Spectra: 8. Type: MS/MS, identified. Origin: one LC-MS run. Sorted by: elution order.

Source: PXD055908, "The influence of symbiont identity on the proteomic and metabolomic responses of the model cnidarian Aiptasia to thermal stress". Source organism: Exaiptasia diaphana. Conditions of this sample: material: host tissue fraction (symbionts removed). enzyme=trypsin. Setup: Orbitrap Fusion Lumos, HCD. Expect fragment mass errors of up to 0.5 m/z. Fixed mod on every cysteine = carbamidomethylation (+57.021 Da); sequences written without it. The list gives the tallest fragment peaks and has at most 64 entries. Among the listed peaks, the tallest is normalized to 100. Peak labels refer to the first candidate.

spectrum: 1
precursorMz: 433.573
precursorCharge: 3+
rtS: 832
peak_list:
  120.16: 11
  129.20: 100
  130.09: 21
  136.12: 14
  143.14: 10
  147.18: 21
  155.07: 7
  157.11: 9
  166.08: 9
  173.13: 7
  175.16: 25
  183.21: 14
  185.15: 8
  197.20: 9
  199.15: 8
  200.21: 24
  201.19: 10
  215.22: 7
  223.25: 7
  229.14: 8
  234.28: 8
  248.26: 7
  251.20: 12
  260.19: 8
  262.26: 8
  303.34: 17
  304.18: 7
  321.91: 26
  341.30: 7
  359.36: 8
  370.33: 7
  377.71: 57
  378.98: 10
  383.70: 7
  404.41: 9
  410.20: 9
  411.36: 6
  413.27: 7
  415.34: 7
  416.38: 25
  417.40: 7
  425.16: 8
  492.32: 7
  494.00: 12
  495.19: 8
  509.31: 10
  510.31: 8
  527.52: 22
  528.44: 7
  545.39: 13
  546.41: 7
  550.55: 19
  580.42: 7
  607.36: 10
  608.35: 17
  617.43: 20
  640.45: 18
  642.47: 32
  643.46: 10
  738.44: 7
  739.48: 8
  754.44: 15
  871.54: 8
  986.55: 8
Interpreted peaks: 175.16: y1, 303.34: y2, 416.38: y3, 545.39: y4, 642.47: y5, 321.91: y5^2+, 378.98: y6^2+, 871.54: y7, 986.55: y8, 494.00: y8^2+, 550.55: y9^2+, 200.21: b2, 754.44: b7, 377.71: b7^2+, 738.44: y6-H2O, 739.48: y6-NH3, 183.21: b2-NH3, 157.11: b3^2+ or y1-H2O, 410.20: y10^3+ or b4-H2O, 417.40: y3 M+1, 643.46: y5 M+1
Ranked matches:
1) AKLDDNPELKR | 0.99
Formula: C55H95N17O19; Intensity explained: 41%

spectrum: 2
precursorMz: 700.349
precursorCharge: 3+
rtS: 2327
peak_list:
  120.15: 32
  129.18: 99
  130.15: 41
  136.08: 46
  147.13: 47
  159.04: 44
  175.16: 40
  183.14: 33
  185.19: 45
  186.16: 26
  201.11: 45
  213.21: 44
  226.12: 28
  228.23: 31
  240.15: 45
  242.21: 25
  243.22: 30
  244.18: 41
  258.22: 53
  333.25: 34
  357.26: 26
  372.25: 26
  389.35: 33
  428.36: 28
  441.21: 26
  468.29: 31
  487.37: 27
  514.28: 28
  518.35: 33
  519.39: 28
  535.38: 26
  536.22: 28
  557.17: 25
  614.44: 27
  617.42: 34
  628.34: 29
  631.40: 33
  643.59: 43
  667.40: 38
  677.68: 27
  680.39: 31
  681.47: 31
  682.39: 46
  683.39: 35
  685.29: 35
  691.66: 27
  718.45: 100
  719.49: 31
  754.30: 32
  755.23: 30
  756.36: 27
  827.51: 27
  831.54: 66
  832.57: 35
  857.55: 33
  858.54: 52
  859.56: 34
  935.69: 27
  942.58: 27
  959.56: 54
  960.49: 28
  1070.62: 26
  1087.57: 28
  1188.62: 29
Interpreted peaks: 147.13: y1, 389.35: y3, 518.35: y4, 631.40: y5, 718.45: y6, 831.54: y7, 959.56: y8, 1087.57: y9, 258.22: b2, 685.29: b6, 827.51: b8, 691.66: b13^2+, 129.18: y1-H2O, 372.25: y3-NH3, 942.58: y8-NH3, 1070.62: y9-NH3, 535.38: y9-H2O^2+, 240.15: b2-H2O, 468.29: b4-H2O, 667.40: b6-H2O, 682.39: b13-H2O^2+, 614.44: b5 or y5-NH3, 719.49: y6 M+1, 832.57: y7 M+1, 960.49: y8 M+1
Ranked matches:
1) EQLDQAAAANQQLSLENQK | 0.99
Formula: C86H143N27O34; Intensity explained: 44%

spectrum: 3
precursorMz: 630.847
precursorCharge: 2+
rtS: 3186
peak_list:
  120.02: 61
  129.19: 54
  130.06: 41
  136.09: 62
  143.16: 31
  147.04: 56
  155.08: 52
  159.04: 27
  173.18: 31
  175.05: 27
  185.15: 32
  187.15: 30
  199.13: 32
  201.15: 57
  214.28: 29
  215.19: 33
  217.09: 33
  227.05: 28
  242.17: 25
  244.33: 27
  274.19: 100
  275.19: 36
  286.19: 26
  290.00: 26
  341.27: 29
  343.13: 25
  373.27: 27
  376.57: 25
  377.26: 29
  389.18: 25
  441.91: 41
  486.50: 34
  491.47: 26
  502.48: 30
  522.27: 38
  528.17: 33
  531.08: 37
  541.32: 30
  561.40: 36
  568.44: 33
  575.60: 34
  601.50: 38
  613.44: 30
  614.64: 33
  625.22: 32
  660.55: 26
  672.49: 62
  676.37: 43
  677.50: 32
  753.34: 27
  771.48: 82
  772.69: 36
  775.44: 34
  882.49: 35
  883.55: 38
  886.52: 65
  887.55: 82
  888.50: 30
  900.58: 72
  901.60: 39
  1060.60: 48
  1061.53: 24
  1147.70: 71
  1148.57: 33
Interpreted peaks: 147.04: y1, 373.27: y3, 486.50: y4, 601.50: y5, 672.49: y6, 771.48: y7, 900.58: y8, 1060.60: y9, 531.08: y9^2+, 1147.70: y10, 201.15: b2, 775.44: b7, 242.17: y2-H2O, 377.26: y7-H2O^2+, 343.13: b3-H2O, 173.18: a2, 901.60: y8 M+1, 1061.53: y9 M+1, 1148.57: y10 M+1
Ranked matches:
1) ISCEVADILIK | 0.99
Formula: C55H97N13O18S; Intensity explained: 33%

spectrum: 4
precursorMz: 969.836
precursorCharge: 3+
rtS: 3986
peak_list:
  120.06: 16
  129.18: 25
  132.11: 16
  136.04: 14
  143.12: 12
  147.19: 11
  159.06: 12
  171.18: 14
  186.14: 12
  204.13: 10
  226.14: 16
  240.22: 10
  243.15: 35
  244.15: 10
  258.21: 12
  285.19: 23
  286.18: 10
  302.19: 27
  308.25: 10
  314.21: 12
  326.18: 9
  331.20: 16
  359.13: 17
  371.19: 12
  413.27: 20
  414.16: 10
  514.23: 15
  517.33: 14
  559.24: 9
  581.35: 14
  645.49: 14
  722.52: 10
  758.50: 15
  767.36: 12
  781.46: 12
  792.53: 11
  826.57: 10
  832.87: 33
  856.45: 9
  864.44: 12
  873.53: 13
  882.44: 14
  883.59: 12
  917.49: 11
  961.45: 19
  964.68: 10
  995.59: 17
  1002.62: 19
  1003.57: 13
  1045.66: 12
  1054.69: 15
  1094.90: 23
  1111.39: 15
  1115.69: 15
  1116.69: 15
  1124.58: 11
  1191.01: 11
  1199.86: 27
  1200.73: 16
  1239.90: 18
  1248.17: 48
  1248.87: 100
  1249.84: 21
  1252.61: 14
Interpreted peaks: 147.19: y1, 517.33: y4, 645.49: y5, 758.50: y6, 873.53: y7, 1002.62: y8, 1115.69: y9, 1094.90: y19^2+, 1199.86: y21^2+, 1248.17: y22^2+, 171.18: b2, 285.19: b3, 413.27: b4, 129.18: y1-H2O, 258.21: y2-NH3, 856.45: y7-NH3, 143.12: a2 or b3^2+, 832.87: b16^2+ or y22^3+, 1003.57: y8 M+1
Ranked matches:
1) VANQPPIGTDAETIEQQIEDLKELQK | 0.90
Formula: C125H207N33O46; Intensity explained: 34%

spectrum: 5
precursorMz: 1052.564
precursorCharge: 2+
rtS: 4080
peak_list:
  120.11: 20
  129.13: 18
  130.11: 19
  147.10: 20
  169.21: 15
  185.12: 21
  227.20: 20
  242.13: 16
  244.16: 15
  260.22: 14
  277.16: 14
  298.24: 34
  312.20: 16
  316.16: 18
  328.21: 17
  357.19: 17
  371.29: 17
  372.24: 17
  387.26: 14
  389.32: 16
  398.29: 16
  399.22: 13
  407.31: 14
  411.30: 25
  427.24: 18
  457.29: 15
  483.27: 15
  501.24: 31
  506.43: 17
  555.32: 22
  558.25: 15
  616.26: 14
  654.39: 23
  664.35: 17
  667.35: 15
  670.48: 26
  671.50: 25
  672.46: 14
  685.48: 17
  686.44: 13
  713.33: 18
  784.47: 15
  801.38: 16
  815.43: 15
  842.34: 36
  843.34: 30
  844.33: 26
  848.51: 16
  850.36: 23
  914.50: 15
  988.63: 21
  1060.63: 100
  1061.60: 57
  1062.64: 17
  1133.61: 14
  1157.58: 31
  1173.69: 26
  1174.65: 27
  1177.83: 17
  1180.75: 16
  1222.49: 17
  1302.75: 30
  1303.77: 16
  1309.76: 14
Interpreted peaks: 147.10: y1, 260.22: y2, 407.31: y3, 506.43: y4, 848.51: y7, 1060.63: y9, 1173.69: y10, 1302.75: y11, 316.16: b3, 387.26: b4, 129.13: y1-H2O, 130.11: y1-NH3, 242.13: y2-H2O, 389.32: y3-H2O, 185.12: b2-H2O, 298.24: b3-H2O, 685.48: b7-H2O, 784.47: b8-H2O, 914.50: b9-NH3, 120.11: imm. F, 1061.60: y9 M+1, 1303.77: y11 M+1
Ranked matches:
1) TTLASQTVEIPDDVQVFLK | 0.99
Formula: C94H154N22O32; Intensity explained: 40%

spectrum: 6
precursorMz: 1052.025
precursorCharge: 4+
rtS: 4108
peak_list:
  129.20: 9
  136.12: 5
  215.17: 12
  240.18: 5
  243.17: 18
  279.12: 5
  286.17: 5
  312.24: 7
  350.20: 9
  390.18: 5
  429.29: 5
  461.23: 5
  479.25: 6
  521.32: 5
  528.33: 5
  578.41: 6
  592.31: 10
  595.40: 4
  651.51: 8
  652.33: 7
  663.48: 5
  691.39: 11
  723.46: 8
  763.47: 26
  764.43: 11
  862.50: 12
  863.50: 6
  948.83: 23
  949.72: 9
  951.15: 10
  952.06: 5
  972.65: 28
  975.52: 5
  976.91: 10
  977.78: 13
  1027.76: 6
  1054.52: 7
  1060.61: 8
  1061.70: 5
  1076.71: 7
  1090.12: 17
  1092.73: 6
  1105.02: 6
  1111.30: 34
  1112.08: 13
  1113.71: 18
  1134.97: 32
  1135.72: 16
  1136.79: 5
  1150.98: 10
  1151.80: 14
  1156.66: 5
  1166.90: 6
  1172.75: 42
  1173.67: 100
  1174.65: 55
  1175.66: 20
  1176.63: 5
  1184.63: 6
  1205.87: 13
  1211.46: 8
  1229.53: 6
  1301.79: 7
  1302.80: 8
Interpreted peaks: 763.47: y7, 862.50: y8, 975.52: y9, 1173.67: y11, 1301.79: y12, 651.51: y12^2+, 948.83: y18^2+, 976.91: y19^2+, 1027.76: y20^2+, 1111.30: y31^3+, 1134.97: y32^3+, 1172.75: y33^3+, 243.17: b2, 521.32: b4, 592.31: b5, 691.39: b6, 1176.63: b11, 286.17: y2-H2O, 1156.66: y11-NH3, 215.17: a2, 136.12: imm. Y, 764.43: y7 M+1, 863.50: y8 M+1, 1174.65: y11 M+1
Ranked matches:
1) LEYDAVLAGDEDPFRLEM[Oxidation]ATGPPGTLEKPTIVPSAFGER | 0.90
Formula: C187H290N46O62S; Intensity explained: 56%

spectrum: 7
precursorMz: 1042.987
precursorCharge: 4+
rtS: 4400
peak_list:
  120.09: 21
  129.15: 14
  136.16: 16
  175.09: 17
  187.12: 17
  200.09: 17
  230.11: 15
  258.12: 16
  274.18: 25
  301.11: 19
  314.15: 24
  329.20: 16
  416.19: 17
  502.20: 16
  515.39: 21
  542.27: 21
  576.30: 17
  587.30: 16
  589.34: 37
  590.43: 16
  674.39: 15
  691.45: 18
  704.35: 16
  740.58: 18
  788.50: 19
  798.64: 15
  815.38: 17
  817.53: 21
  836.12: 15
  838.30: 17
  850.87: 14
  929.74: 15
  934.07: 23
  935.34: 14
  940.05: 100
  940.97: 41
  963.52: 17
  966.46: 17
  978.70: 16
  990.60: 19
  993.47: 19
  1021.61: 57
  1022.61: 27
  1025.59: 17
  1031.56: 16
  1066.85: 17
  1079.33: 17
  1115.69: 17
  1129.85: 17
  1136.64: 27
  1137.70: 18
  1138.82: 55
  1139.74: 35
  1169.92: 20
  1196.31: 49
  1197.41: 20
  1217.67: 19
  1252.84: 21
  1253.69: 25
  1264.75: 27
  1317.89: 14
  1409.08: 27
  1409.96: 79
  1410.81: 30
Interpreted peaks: 175.09: y1, 274.18: y2, 502.20: y4, 589.34: y5, 704.35: y6, 817.53: y7, 1021.61: y9, 1136.64: y10, 1264.75: y11, 798.64: y14^2+, 1138.82: y20^2+, 1196.31: y21^2+, 1252.84: y22^2+, 940.05: y25^3+, 187.12: b2, 258.12: b3, 515.39: b5, 1253.69: b12, 788.50: b8-H2O, 120.09: imm. F, 590.43: y5 M+1, 1022.61: y9 M+1, 1137.70: y10 M+1
Ranked matches:
1) VSAQEFSGFADNVPSEIDGSFKNFDTDKDGFLDSVEVR | 0.99
Formula: C183H270N46O66; Intensity explained: 44%

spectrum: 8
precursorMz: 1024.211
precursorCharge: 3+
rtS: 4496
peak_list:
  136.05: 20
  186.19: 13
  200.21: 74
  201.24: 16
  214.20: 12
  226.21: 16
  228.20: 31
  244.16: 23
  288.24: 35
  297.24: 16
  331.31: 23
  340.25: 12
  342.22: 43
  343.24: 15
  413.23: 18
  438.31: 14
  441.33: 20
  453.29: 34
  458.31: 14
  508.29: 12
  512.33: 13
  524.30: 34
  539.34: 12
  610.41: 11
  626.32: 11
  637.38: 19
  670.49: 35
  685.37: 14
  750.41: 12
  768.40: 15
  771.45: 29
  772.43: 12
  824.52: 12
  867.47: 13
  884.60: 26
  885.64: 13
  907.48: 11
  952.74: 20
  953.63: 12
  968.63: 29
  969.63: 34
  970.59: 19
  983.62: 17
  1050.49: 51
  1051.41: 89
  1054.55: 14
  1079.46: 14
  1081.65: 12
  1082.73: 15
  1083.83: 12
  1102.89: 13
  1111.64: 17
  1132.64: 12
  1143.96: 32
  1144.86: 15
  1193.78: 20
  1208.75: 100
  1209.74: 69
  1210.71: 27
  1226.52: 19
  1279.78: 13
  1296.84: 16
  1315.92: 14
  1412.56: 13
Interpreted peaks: 288.24: y2, 670.49: y6, 771.45: y7, 884.60: y8, 983.62: y9, 1111.64: y11, 1208.75: y12, 1279.78: y13, 1102.89: y23^2+, 508.29: b4, 768.40: b6, 867.47: b7, 637.38: b5-H2O, 750.41: b6-H2O, 1054.55: y10 or y22^2+, 136.05: imm. Y, 772.43: y7 M+1, 885.64: y8 M+1, 1209.74: y12 M+1
Ranked matches:
1) TYQDFLVPTVGLGANNTAPGAVITPVADIR | 0.90
Formula: C138H220N36O43; Intensity explained: 33%